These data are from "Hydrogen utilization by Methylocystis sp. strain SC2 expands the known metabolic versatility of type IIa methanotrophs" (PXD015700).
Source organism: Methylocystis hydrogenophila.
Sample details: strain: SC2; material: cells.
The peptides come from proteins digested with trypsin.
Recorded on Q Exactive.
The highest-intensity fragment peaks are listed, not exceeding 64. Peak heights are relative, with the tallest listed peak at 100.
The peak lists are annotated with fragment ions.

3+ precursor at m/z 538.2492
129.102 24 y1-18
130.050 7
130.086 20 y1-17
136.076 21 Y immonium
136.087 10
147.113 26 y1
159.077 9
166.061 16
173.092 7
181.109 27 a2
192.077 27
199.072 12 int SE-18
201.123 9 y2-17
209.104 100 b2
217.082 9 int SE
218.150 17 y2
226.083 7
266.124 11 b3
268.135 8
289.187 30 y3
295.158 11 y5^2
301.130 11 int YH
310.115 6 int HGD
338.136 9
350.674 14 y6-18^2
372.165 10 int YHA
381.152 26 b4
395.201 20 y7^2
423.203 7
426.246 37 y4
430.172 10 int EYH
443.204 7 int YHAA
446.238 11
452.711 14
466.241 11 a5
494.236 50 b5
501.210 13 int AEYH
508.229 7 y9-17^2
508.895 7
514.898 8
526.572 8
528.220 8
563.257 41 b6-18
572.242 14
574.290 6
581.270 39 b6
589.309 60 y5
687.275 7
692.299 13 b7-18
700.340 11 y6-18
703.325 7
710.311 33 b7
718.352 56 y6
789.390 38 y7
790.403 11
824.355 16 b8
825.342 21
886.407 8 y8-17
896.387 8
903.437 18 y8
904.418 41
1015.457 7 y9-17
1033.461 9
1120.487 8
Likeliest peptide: AHGDLSENAEYHAAK
ID confidence: high, 99%
Theoretical neutral mass: 1611.7277 Da | Mass error: -1.2 ppm | Share of listed intensity explained: 75% | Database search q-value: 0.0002 | Observed mass: 1611.726 Da